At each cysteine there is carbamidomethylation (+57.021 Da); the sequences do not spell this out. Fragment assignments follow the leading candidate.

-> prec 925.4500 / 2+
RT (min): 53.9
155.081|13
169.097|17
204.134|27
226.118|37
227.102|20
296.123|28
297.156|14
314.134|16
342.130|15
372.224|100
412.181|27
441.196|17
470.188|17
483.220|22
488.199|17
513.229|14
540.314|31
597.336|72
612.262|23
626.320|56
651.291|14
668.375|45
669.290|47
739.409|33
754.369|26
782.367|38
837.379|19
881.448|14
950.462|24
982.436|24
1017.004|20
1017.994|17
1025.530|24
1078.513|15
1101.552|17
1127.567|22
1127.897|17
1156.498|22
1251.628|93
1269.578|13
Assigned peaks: {"y2 +GK": 204.134, "y4 +PA": 372.224, "y6 +PA": 540.314, "y7 +G": 597.336, "y8 +A": 668.375, "y9 +A": 739.409, "y12 +GTQ": 1025.530, "y14 +PE": 1251.628, "y14++": 626.320, "internal GP": 155.081, "internal PA": 169.097, "internal AGP": 226.118, "internal PE": 227.102, "internal AAGP": 297.156, "internal PEGTQ": 513.229}
Suggested sequence: (+42.01)-GEAEGLPEGTQAAGPAPAGK 90%
PTMs: acetylation on the N-terminus
Chemical formula: C78H124N22O30
Mass error: +0.0 ppm
Intensity explained: 53%
Organism: Homo sapiens
Observed mass: 1848.885 Da
Stretches of unproven order: G1-L6, P7-E8, G9-Q11, P15-A16, P17-A18, G19-K20

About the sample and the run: The origin of the sample is Homo sapiens. Fragmented using HCD.